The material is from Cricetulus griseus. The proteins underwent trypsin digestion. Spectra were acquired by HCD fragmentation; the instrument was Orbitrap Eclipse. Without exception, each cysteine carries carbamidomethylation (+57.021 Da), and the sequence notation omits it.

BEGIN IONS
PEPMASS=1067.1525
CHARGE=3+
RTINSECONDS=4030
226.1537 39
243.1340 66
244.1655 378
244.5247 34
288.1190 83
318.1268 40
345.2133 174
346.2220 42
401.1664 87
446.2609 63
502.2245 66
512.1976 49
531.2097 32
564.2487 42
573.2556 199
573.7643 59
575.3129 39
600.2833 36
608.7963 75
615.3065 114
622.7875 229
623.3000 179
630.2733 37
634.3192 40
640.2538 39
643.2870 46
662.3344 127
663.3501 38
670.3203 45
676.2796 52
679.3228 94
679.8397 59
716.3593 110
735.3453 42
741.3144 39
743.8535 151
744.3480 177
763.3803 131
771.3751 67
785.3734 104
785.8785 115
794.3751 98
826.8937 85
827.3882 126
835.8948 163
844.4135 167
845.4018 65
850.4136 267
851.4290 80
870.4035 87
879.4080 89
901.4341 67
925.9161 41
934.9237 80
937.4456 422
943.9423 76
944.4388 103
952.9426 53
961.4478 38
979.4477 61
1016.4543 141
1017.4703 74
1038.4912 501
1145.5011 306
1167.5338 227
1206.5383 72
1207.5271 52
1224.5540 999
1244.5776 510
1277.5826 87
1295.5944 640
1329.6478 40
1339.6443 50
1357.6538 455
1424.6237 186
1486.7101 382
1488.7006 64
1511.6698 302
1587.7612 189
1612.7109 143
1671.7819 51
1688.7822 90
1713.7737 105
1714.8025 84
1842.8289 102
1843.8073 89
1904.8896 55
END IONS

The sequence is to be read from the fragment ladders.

The precursor at m/z 1067.1525, charge 3+, has a neutral mass of 3198.436 Da.

Series: y; read from: C-terminus; start: water plus a proton (19.018):
y2 244.1655: +225.1477 = a gap (could be K + P, in either order)
y3 345.2133: +101.0478 = T
y4 446.2609: +101.0476 = T
y6 662.3344: +216.0735 = a gap (could be D + T, or E + S, in either order)
y7 763.3803: +101.0459 = T
y8 850.4136: +87.0333 = S
y9 937.4456: +87.0320 = S
y10 1038.4912: +101.0456 = T
y11 1167.5338: +129.0426 = E
y12 1224.5540: +57.0202 = G
y13 1295.5944: +71.0404 = A
y14 1424.6237: +129.0293 = E
y15 1511.6698: +87.0461 = S
y16 1612.7109: +101.0411 = T
y17 1713.7737: +101.0628 = T
y18 1842.8289: +129.0552 = E
Subtracting the last y ion from MH+: 1356.61 = an unresolved gap

b ions: N-terminus first, starting mass one proton (1.007):
b 502.2245: +501.2172 = an unresolved gap
b 615.3065: +113.0820 = L/I
b 716.3593: +101.0528 = T
b 844.4135: +128.0542 = Q
b 901.4341: +57.0206 = G
b 1016.4543: +115.0202 = D
b 1145.5011: +129.0468 = E
b 1244.5776: +99.0765 = V
b 1357.6538: +113.0762 = L/I
b 1486.7101: +129.0563 = E
b 1587.7612: +101.0511 = T
b 1904.8896: +317.1284 = a gap (could be M + W, in either order)

Sequence with mass gaps: <gap 501.2172>LTQGDEVLETTSEAGETSST<gap 216.0735>TT<gap 225.1477>. L is written for L/I.

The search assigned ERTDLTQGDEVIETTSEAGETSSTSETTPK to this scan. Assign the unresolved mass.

- ERTD: calculated 501.218, observed 501.2172
- SE: calculated 216.075, observed 216.0735
- PK: calculated 225.148, observed 225.1477
Total: 3198.454 Da calculated, 3198.436 Da from the precursor.

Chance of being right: 0.99
Annotated peaks: 226.1537 -> y2-H2O | 243.1340 -> internal IE | 244.1655 -> y2 | 288.1190 -> internal SEA | 318.1268 -> internal TSE | 345.2133 -> y3 | 401.1664 -> internal GDEV | 446.2609 -> y4 | 502.2245 -> b4 | 564.2487 -> b10-H2O++ | 573.2556 -> b10++ | 615.3065 -> b5 | 622.7875 -> b11++ | 662.3344 -> y6 | 670.3203 -> b12-H2O++ | 679.3228 -> b12++ | 716.3593 -> b6 | 735.3453 -> b13-NH3++ | 743.8535 -> b13++ | 763.3803 -> y7 | 785.3734 -> b14-H2O++ | 785.8785 -> b14-H2O++ iso1 | 794.3751 -> b14++ | 827.3882 -> b7-NH3 | 835.8948 -> b15-H2O++ | 844.4135 -> b7 | 850.4136 -> y8 | 879.4080 -> b16-H2O++ | 901.4341 -> b8 | 937.4456 -> y9 | 943.9423 -> b17-H2O++ | 944.4388 -> b17-H2O++ iso1 | 952.9426 -> b17++ | 979.4477 -> b18-H2O++ | 1016.4543 -> b9 | 1038.4912 -> y10 | 1145.5011 -> b10 | 1167.5338 -> y11 | 1206.5383 -> y12-H2O | 1207.5271 -> y12-NH3 | 1224.5540 -> y12 | 1244.5776 -> b11 | 1277.5826 -> y13-H2O | 1295.5944 -> y13 | 1339.6443 -> b12-H2O | 1357.6538 -> b12 | 1424.6237 -> y14 | 1486.7101 -> b13 | 1511.6698 -> y15 | 1587.7612 -> b14 | 1612.7109 -> y16 | 1671.7819 -> b15-NH3 | 1688.7822 -> b15 | 1713.7737 -> y17 | 1842.8289 -> y18 | 1904.8896 -> b17